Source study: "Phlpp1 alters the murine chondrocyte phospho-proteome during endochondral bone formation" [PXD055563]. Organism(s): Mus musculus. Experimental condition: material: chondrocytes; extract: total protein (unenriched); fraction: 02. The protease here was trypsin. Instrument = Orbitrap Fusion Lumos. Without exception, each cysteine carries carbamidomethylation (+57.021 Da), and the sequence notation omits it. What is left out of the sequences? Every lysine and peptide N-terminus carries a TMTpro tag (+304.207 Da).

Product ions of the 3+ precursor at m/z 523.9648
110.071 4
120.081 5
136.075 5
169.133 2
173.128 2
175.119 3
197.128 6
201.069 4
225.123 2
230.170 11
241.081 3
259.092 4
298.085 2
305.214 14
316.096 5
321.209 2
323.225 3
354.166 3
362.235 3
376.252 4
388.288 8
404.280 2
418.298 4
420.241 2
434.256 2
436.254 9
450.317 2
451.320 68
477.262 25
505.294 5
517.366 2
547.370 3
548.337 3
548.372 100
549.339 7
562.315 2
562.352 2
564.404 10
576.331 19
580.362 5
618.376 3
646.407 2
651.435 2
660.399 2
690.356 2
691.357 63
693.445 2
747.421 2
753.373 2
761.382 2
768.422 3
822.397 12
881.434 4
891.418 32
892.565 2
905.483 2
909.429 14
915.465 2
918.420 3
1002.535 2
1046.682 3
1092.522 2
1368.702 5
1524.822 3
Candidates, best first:
* GDVDMSLPK (confidence 99%)
Elemental formula: C56[13C]14H118N12[15N]4O21S | Monoisotopic mass: 1568.8729 Da | Share of listed intensity explained: 66% | Cleavages seen: 8 of 8 | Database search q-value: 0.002 | From protein: AHNAK nucleoprotein (Ahnak, E9Q616) | Order not shown by the fragments: none
Assignments:
110.071 4 none
120.081 5 none
136.075 5 none
169.133 2 none
173.128 2 none
175.119 3 none
197.128 6 none
201.069 4 none
225.123 2 none
230.170 11 none
241.081 3 none
259.092 4 none
298.085 2 none
305.214 14 whole tag
316.096 5 none
321.209 2 none
323.225 3 none
354.166 3 none
362.235 3 b1
376.252 4 none
388.288 8 none
404.280 2 none
418.298 4 none
420.241 2 none
434.256 2 none
436.254 9 none
450.317 2 none
451.320 68 y1
477.262 25 b2
505.294 5 none
517.366 2 none
547.370 3 none
548.337 3 a3
548.372 100 y2
549.339 7 none
562.315 2 none
562.352 2 none
564.404 10 none
576.331 19 b3
580.362 5 none
618.376 3 none
646.407 2 none
651.435 2 none
660.399 2 none
690.356 2 none
691.357 63 b4
693.445 2 none
747.421 2 none
753.373 2 none
761.382 2 none
768.422 3 none
822.397 12 b5
881.434 4 a6
891.418 32 b6-H2O
892.565 2 none
905.483 2 none
909.429 14 b6
915.465 2 none
918.420 3 none
1002.535 2 none
1046.682 3 none
1092.522 2 none
1368.702 5 none
1524.822 3 none